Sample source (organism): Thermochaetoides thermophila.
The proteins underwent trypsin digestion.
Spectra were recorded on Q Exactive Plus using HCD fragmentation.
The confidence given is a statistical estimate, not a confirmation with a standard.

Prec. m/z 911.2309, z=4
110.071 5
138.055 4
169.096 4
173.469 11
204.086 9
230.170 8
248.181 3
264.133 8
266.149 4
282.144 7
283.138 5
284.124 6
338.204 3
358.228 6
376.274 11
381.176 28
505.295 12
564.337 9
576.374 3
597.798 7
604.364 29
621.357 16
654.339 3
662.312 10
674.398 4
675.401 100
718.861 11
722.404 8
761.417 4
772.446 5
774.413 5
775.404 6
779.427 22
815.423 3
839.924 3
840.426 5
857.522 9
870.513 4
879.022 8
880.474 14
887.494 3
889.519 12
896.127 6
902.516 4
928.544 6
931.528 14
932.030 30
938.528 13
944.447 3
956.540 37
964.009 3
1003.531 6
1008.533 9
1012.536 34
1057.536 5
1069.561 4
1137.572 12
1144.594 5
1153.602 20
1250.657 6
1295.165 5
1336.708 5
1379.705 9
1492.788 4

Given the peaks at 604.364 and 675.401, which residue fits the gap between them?
The spacing of 71.037 matches alanine (A), whose residue mass is 71.037.

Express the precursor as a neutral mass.
Mass (neutral) 3640.894 Da, computed as (m/z − 1.00728) × 4.

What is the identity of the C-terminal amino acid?
K (lysine).

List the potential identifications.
{"[TMT6plex]-QFVAPPSPPADPANPPVTHIEIEQTGTGGMK[TMT6plex]": "99%"}

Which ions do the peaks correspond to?
110.07 -> imm(H), 169.10 -> int(AP), 230.17 -> whole tag, 264.13 -> int(PPS-H2O), 266.15 -> int(APP), 282.14 -> int(PPS), 283.14 -> int(PAN), 284.12 -> int(PAD), 358.23 -> b1, 376.27 -> y1, 381.18 -> int(PPAD), 505.30 -> b2, 564.34 -> y3, 576.37 -> a3, 604.36 -> b3, 621.36 -> y4, 675.40 -> b4, 722.40 -> y5, 761.42 -> y6-H2O, 772.45 -> b5, 779.43 -> y6, 815.42 -> y13^2, 880.47 -> y7, 896.13 -> y24^3, 928.54 -> a7, 938.53 -> b7-H2O, 956.54 -> b7, 964.01 -> y16^2, 1003.53 -> y17-H2O^2, 1008.53 -> y8, 1012.54 -> y17^2, 1069.56 -> y18^2, 1137.57 -> y9, 1144.59 -> y20-H2O^2, 1153.60 -> y20^2, 1250.66 -> y10, 1295.17 -> y23^2, 1336.71 -> b11, 1379.71 -> y11, 1492.79 -> y12

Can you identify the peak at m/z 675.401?
m/z 675.401, ion b4, the first 4 residues (QFVA), charge 1+.

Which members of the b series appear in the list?
b1, b2, b3, b4, b5, b7 and b11.

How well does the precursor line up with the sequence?
Theoretical m/z 911.2314; mass error -0.6 ppm.

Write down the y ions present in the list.
y1, y3, y4, y5, y6, y7, y8, y9, y10, y11, y12, y13, y16, y17, y18, y20, y23 and y24.